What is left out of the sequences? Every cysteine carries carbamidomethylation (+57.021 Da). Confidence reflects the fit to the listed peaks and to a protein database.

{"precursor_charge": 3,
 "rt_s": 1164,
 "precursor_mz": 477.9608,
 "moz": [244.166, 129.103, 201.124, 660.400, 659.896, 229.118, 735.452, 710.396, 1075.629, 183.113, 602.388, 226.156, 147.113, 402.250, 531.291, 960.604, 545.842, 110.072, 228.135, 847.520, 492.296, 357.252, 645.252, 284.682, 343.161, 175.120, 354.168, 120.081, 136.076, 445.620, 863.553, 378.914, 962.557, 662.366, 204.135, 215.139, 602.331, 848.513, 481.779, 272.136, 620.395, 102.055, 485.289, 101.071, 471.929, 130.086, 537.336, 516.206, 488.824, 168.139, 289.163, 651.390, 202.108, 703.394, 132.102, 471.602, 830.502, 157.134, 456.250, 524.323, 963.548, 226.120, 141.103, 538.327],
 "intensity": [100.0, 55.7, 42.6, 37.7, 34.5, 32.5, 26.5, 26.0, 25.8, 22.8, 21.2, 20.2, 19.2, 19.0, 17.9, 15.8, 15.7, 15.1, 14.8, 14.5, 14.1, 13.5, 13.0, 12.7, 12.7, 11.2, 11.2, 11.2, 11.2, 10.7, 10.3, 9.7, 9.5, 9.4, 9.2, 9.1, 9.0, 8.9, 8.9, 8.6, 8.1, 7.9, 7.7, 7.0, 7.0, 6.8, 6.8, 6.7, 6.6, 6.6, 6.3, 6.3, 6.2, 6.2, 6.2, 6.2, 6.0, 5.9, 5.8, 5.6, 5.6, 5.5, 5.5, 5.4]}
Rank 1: LDLNLKHQILPK
Certainty: almost certain
Alternatives: none found
Modified residues: none
Formula: C66H114N18O17
Calculated monoisotopic mass: 1430.8609 Da
Matched intensity: 61%
Bonds covered: 10 of 11
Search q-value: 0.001
Protein match: Cytochrome b-c1 complex subunit 7 (UQCRB, P14927)
Location: 67-78
Order not fixed by the main ion series: H7-Q8
Matched peaks: 147.113 y1 | 244.166 y2 | 357.252 y3 | 735.452 y6 | 863.553 y7 | 488.824 y8 2+ | 545.842 y9 2+ | 602.388 y10 2+ | 659.896 y11 2+ | 229.118 b2 | 456.250 b4 | 962.557 b8 | 481.779 b8 2+ | 1075.629 b9 | 538.327 b9 2+ | 129.103 y1-H2O | 130.086 y1-NH3 | 226.156 y2-H2O | 537.336 y9-NH3 2+ | 651.390 y11-NH3 2+ | 201.124 a2 | 228.135 int. LN | 343.161 int. DLN | 492.296 int. HQIL | 101.071 Imm-Q | 110.072 Imm-H | 660.400 y11 2+ 13C

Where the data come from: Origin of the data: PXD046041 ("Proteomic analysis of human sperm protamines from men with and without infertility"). The biological material was derived from Homo sapiens. Sample conditions: material: sperm; extract: acid-extracted protamines, gel bands of protamine 1 and 2. Protease: trypsin. What were the spectra measured on? Orbitrap Fusion Lumos.